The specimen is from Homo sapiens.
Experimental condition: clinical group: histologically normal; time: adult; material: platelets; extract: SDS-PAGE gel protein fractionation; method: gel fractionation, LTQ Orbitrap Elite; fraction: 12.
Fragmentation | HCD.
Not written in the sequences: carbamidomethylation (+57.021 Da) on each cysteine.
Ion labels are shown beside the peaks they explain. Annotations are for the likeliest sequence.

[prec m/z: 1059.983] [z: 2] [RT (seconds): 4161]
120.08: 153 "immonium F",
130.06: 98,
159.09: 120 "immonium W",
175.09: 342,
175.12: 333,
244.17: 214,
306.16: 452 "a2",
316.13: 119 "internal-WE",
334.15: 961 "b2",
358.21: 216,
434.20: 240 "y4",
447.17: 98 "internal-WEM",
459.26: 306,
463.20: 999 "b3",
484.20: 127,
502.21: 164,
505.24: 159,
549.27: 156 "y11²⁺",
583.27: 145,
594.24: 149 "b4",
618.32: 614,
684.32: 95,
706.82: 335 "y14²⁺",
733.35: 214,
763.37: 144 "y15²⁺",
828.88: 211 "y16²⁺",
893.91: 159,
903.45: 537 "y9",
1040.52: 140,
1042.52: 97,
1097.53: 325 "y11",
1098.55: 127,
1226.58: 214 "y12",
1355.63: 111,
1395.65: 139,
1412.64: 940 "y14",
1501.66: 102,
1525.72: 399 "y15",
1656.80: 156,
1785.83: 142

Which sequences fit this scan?
FWEMIGEEHGIDLAGSDRG
Estimated confidence: secure

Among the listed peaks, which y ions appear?
y4, y9, y11, y12, y14, y15 and y16.